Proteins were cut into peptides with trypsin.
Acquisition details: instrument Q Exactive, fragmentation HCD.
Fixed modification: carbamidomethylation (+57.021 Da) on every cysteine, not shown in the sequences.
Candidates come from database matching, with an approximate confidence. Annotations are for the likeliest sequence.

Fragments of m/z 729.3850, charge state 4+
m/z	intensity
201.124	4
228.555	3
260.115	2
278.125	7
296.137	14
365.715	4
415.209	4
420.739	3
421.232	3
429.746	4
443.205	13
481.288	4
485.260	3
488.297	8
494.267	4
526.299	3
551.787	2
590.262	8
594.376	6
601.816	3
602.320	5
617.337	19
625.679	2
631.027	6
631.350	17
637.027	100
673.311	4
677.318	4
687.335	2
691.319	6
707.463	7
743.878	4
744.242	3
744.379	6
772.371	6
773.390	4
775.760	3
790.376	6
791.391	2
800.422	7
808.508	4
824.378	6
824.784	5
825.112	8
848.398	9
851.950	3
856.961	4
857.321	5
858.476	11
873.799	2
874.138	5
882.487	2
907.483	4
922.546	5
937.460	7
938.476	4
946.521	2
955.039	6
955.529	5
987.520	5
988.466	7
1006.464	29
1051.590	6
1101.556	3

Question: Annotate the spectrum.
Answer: 488.297 y_4 | 617.337 y_5 +E | 365.715 y_6++ +L | 858.476 y_7 +Q | 429.746 y_7++ | 987.520 y_8 +E | 494.267 y_8++ | 1101.556 y_9 +N | 601.816 y_10++ +T | 955.039 y_16++ | 637.027 y_16+++ | 775.760 y_20+++ | 824.784 y_21+++ +F | 873.799 y_22+++ +F | 296.137 b_3 +ASH | 443.205 b_4 +F | 590.262 b_5 +F | 691.319 b_6 +T | 790.376 b_7 +V | 1006.464 b_9 +TD | 687.335 b_12++ +PRN | 743.878 b_13++ +I | 800.422 b_14++ +L | 856.961 b_15++ +L | 907.483 b_16++ +T | 420.739 y_7-H2O++ | 421.232 y_7-NH3++ | 485.260 y_8-H2O++ | 946.521 y_16-NH3++ | 278.125 b_3-H2O | 673.311 b_6-H2O | 772.371 b_7-H2O | 988.466 b_9-H2O | 415.209 a_4 | 201.124 int. TV | 481.288 int. PRNI | 594.376 int. PRNIL | 707.463 int. PRNILL | 602.320 y_10++ 13C | 744.379 b_13++ 13C | 825.112 y_21+++ 13C | 874.138 y_22+++ 13C

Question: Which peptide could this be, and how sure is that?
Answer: ASHFFTVTDPRNILLTNEQLENARK (prob. 0.99)

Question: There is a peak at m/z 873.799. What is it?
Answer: That's y_22+++ at m/z 873.799, in other words the last 22 residues (FFTVTDPRNILLTNEQLENARK), charge 3+.